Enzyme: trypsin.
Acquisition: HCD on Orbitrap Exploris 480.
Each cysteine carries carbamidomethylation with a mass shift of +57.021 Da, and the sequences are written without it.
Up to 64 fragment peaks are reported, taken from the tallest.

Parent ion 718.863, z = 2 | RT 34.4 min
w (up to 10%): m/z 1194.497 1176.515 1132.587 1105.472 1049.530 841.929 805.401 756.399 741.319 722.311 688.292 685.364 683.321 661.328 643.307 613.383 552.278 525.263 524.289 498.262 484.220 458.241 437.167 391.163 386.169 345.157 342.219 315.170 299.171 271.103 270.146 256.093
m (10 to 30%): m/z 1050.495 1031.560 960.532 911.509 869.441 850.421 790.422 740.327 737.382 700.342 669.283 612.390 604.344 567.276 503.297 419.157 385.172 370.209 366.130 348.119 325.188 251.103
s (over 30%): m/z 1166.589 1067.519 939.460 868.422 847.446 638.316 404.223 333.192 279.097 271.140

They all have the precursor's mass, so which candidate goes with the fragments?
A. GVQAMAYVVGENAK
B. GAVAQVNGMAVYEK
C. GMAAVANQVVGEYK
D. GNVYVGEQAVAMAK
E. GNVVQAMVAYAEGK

Answer: E (GNVVQAMVAYAEGK).

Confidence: very high, 99%
Fragment assignments: 271.140 [b3]; 299.171 [int(VQA)]; 315.170 [y3-H2O]; 370.209 [b4]; 498.262 [b5]; 525.263 [y10-H2O^2]; 552.278 [b6-NH3]; 567.276 [y5]; 638.316 [y6]; 683.321 [b7-NH3]; 700.342 [b7]; 737.382 [y7]; 850.421 [y8-H2O]; 868.422 [y8]; 939.460 [y9]; 1050.495 [y10-NH3]; 1067.519 [y10]; 1166.589 [y11]
Probable second peptide in the scan: YDSAPATDGSGTALGWTVAWK [z=3] - 279.097 [b2]; 333.192 [y2]; 366.130 [b3]; 437.167 [b4]; 503.297 [y4]; 604.344 [y5]; 790.422 [y6]; 847.446 [y7]; 960.532 [y8]; 1031.560 [y9]; 1194.497 [b13]